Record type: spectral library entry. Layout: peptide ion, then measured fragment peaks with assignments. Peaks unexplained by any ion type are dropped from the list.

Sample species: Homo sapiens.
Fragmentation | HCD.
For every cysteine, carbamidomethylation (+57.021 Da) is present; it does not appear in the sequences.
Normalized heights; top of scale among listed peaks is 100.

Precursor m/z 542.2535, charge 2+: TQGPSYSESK
129.103 4 y1-H2O
186.088 3 internal QG
212.104 5 b2-H2O
213.087 3 b2-NH3
230.114 35 b2
234.145 10 y2
269.125 3 b3-H2O
287.136 7 b3
399.190 4 y7++
450.220 14 y4
482.725 8 y9-H2O++
533.244 3 precursor-H2O++
533.741 3 precursor-NH3++
613.284 8 y5
700.315 7 y6
797.367 21 y7
836.380 8 y8-H2O
854.390 100 y8
965.424 7 y9-NH3
Est. probability: 99%

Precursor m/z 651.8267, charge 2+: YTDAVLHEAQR
110.071 12 imm H
136.075 100 imm Y
175.118 19 y1
217.082 10 internal TD
237.123 37 a2
247.107 10 b2-H2O
265.117 17 b2
286.141 9 internal DAV
288.119 23 internal TDA
320.660 16 y5++
362.133 15 b3-H2O
374.213 28 y3
377.203 10 y6++
380.144 35 b3
387.186 10 internal TDAV
423.186 10 a4
451.181 30 b4
462.255 12 y8++
503.256 38 y4
570.293 17 y10++
640.315 80 y5
753.398 94 y6
852.465 34 y7
923.504 23 y8
1038.530 40 y9
1139.577 10 y10
Est. probability: 99%

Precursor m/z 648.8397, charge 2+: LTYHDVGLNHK
110.072 100 imm H
129.102 14 y1-H2O
136.076 61 imm Y
147.113 16 y1
187.145 19 a2
215.139 16 b2
253.093 30 internal HD
266.162 28 y2-H2O
273.135 12 internal YH-CO
284.172 26 y2
301.130 34 internal YH
398.217 19 y3
416.156 18 internal YHD
451.237 22 y8-H2O++
451.731 29 y8-NH3++
460.241 66 y8++
487.266 12 a4
515.259 15 b4
517.208 12 internal TYHD
541.773 59 y9++
568.321 33 y5
592.299 30 y10++
630.292 40 b5
639.834 38 precursor-H2O++
640.330 45 precursor-NH3++
667.388 45 y6
729.362 19 b6
764.404 15 y7-H2O
765.390 27 y7-NH3
782.416 79 y7
786.380 12 b7
899.464 15 b8
902.444 13 y8-NH3
919.473 50 y8
1013.505 29 b9
1082.542 24 y9
Est. probability: 99%

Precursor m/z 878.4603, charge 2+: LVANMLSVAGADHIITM
185.165 100 a2
186.087 16 internal AN
213.159 86 b2
251.105 54 y2
284.197 20 b3
317.128 37 internal ANM
398.237 23 b4
512.255 14 b5-NH3
529.279 41 b5
640.324 14 b13++
688.355 15 b14-NH3++
857.416 42 y8
928.453 74 y9
1027.519 21 y10
1114.554 68 y11
1227.635 50 y12
1543.745 19 y15
Est. probability: 99%